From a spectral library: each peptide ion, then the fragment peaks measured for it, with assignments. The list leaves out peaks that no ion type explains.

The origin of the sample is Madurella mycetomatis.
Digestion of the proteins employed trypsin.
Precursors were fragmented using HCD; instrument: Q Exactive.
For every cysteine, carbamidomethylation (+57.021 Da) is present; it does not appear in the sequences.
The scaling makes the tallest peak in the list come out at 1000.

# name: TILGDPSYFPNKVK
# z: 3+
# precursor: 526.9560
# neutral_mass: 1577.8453
mz | INTENSITY | annotation
147.113 | 141 | y1+
187.144 | 1000 | a2+
215.139 | 178 | b2+
246.181 | 37 | y2+
286.139 | 67 | internal LGD
330.147 | 71 | internal PSY-H2O
340.198 | 231 | internal PNK
348.156 | 66 | internal PSY
374.276 | 56 | y3+
439.266 | 121 | internal PNKV
487.265 | 51 | internal FPNK
540.296 | 82 | y9++
568.339 | 54 | y5-NH3+
585.372 | 407 | y5+
732.442 | 166 | y6+
895.496 | 63 | y7+
982.531 | 133 | y8+
1079.583 | 94 | y9+
Certainty: high, 99%

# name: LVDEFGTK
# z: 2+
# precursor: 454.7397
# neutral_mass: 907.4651
mz | INTENSITY | annotation
147.113 | 424 | y1+
159.077 | 88 | internal GT
185.165 | 1000 | a2+
187.108 | 94 | internal VD-CO
205.098 | 68 | internal FG
213.160 | 94 | b2+
215.103 | 82 | internal VD
217.082 | 235 | internal DE-CO
230.150 | 117 | y2-H2O+
245.076 | 360 | internal DE
248.160 | 323 | y2+
287.170 | 89 | y3-H2O+
305.182 | 616 | y3+
344.145 | 119 | internal VDE
434.240 | 68 | y4-H2O+
449.167 | 142 | internal DEFG
452.251 | 568 | y4+
563.285 | 103 | y5-H2O+
581.296 | 260 | y5+
678.307 | 112 | y6-H2O+
679.291 | 77 | y6-NH3+
696.315 | 548 | y6+
795.385 | 264 | y7+
Certainty: high, 99%

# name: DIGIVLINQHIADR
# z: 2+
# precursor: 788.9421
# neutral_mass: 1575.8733
mz | INTENSITY | annotation
158.092 | 138 | y1-NH3+
175.119 | 305 | y1+
201.123 | 838 | a2+
229.118 | 556 | b2+
286.139 | 1000 | b3+
361.184 | 176 | y3+
399.225 | 187 | b4+
437.212 | 163 | internal HIAD
498.288 | 159 | b5+
739.380 | 159 | y6+
853.429 | 398 | y7+
966.514 | 462 | y8+
1079.598 | 482 | y9+
Certainty: high, 99%